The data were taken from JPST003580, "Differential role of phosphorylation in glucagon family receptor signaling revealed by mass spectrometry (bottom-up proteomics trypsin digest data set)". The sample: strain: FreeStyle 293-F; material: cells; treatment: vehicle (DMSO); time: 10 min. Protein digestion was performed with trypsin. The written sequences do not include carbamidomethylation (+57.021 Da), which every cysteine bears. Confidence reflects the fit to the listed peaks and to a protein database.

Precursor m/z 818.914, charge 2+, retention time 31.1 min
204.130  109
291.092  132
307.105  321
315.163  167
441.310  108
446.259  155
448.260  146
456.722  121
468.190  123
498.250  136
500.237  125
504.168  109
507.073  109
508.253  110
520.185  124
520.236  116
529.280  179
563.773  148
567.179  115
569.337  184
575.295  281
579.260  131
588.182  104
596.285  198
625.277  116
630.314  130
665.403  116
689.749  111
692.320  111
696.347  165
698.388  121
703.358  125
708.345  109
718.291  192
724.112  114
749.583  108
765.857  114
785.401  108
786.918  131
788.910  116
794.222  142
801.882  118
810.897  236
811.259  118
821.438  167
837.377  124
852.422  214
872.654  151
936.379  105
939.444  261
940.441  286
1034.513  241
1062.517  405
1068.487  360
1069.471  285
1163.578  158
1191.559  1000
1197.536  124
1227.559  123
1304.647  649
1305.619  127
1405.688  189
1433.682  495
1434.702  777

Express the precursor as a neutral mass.
A neutral mass of 1635.813 Da follows from (m/z − 1.00728) × 2.

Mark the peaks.
* 204.130 = y2 +GK
* 446.259 = y4 +LE
* 575.295 = y5 +E
* 852.422 = y7 +NY
* 939.444 = y8 +S
* 1068.487 = y9 +E
* 1197.536 = y10 +E
* 569.337 = b5
* 698.388 = b6 +E
* 785.401 = b7 +S
* 1062.517 = b9 +NY
* 1191.559 = b10 +E
* 596.285 = b10++
* 1304.647 = b11 +L
* 1433.682 = b12 +E
* 315.163 = y3-H2O
* 708.345 = b12-H2O++
* 1405.688 = a12
* 520.236 = internal NYEL
* 940.441 = y8 M+1

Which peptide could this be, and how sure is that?
VRALEESNYELEGK - secure, 99%